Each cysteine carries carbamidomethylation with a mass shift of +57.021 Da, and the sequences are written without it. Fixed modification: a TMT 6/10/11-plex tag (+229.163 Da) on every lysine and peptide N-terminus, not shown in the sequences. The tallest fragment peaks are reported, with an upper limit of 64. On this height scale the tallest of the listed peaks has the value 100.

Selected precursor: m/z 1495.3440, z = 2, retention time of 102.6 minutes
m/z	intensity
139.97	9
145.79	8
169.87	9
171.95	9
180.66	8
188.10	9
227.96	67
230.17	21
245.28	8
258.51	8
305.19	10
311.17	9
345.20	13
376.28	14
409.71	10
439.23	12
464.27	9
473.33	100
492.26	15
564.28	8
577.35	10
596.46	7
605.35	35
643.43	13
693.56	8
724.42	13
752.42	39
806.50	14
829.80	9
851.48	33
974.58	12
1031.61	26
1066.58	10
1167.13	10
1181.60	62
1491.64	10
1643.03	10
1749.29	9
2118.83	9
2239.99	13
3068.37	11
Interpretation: DFLFVSQDPVNQLLLGPAYGIPK
Assignment confidence: 99%
PTMs: only the fixed ones | Chemical formula: C136[13C]8H223N29[15N]2O37 | Calculated mass: 2988.6730 Da | Precursor error: +0.1 ppm | Share of listed intensity explained: 64% | Backbone bonds with an ion: 13 of 22 | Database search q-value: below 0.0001 | Protein: acetyl-CoA C-acyltransferase (Mtpbeta, O77466) | Protein's organism: Drosophila melanogaster | Precursor neutral mass: 2988.673 Da
Interpreted peaks: intact tag 230.17, internal PVN 311.17, b1 345.20, y1 376.28, internal PVNQ 439.23, a2 464.27, y2 473.33, b2 492.26, a3 577.35, b3 605.35, y4 643.43, a4 724.42, b4 752.42, y5 806.50, b5 851.48, y7 974.58, y8 1031.61, b7 1066.58, b8 1181.60

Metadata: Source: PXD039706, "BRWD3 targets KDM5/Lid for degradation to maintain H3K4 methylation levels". Biological source: Drosophila melanogaster. Sample details: material: embryos; time: 18-24 h after egg laying; extract: anti-HA immunoprecipitation; mixed conditions: BRWD3-HA IP and Oregon-R control IP, 3 replicates each. The proteins underwent trypsin digestion. Peptides were fragmented with HCD and the spectra were recorded on Orbitrap Fusion.